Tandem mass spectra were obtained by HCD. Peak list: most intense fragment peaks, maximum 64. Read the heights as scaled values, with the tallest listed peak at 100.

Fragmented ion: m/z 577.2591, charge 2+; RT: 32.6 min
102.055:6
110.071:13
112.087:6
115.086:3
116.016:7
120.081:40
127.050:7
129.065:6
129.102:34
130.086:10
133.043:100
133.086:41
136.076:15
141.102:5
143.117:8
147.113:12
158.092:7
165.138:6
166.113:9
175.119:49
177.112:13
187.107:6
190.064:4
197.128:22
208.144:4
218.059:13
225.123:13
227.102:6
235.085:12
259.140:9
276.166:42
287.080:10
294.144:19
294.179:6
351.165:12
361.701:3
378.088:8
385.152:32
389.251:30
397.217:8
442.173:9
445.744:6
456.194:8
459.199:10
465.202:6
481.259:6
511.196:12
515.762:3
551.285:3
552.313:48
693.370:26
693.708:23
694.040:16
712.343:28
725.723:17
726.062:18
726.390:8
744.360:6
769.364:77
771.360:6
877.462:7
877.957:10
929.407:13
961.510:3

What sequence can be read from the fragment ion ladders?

From precursor m/z 577.2591 and charge 2+, the neutral mass comes to 1152.504 Da.

y series (read from the C-terminus; start 19.018, water plus a proton):
y1 175.119: +156.101 = R
y2 276.166: +101.047 = T
y3 389.251: +113.085 = L/I
y4 552.313: +163.062 = Y
y5 712.343: +160.030 = C(+57.02)
y6 769.364: +57.021 = G
Subtract the last y ion from the whole peptide (MH+): 384.15 = an unresolved gap

b series read N-terminus first; origin at a proton (1.007):
b ion 225.123: +224.116 = an unresolved gap
b ion 385.152: +160.029 = C(+57.02)
b ion 442.173: +57.021 = G

These singly charged ions give only part of the sequence: {224.116}C[Carbamidomethyl]GC[Carbamidomethyl]YLTR. Any L could be I.

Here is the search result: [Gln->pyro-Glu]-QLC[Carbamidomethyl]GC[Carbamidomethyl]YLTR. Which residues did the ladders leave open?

[Gln->pyro-Glu]-QL accounts for the 224.116 gap (calc. 224.116).
Total: 1152.506 Da calculated, 1152.504 Da from the precursor.

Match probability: 99%
Explained peaks:
* 175.12 = y1
* 276.17 = y2
* 389.25 = y3
* 552.31 = y4
* 712.34 = y5
* 769.36 = y6
* 465.20 = y7^2
* 225.12 = b2
* 385.15 = b3
* 442.17 = b4
* 158.09 = y1-17
* 259.14 = y2-17
* 456.19 = y7-18^2
* 197.13 = a2
* 378.09 = internal C[Carbamidomethyl]GC[Carbamidomethyl]
* 112.09 = Imm-R-17
* 133.04 = Imm-C(cam)
* 136.08 = Imm-Y